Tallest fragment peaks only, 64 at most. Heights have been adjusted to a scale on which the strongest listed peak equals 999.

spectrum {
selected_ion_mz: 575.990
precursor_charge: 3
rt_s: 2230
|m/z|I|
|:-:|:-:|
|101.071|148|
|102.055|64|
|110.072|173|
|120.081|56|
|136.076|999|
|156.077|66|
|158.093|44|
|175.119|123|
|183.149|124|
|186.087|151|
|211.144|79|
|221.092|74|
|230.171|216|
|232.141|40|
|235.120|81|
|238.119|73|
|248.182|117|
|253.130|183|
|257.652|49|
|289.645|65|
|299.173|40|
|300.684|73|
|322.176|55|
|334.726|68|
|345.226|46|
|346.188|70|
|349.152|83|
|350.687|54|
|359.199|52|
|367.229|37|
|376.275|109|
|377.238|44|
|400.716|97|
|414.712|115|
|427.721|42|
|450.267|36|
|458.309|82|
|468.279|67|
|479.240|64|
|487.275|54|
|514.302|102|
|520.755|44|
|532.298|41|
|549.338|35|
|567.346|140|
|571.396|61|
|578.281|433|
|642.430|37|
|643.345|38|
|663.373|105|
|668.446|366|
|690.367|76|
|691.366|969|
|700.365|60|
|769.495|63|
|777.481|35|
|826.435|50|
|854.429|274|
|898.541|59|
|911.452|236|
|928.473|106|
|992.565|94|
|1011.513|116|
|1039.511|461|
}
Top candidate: (+229.16)-FHEGQETPLLLGR
Certainty: 99%
Molecular formula: C75[13C]4H125N20[15N]O22
Monoisotopic mass: 1724.9413 Da
Explained intensity: 44%
Cleavages seen: 12 of 12
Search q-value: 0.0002
From protein: MAP kinase-activating death domain protein (Madd, O08873)
Taxon: Rattus norvegicus
Observed mass: 1724.948 Da
Ion assignments: Q immonium 101.071, E immonium 102.055, H immonium 110.072, F immonium 120.081, y1-NH3 158.093, y1 175.119, cleaved tag 230.171, y2 232.141, b2++ 257.652, b3++ 322.176, y6++ 334.726, y3 345.226, b4++ 350.687, b1 377.238, b5++ 414.712, y4 458.309, b6++ 479.240, b2 514.302, b7-H2O++ 520.755, y5 571.396, b8++ 578.281, b3 643.345, y6 668.446, b10++ 691.366, b4 700.365, y7 769.495, y8 898.541

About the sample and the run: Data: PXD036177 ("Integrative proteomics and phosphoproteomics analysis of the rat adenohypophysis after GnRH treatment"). Source organism: Rattus norvegicus. Protease used: trypsin. Recorded with HCD fragmentation (instrument: Q Exactive HF).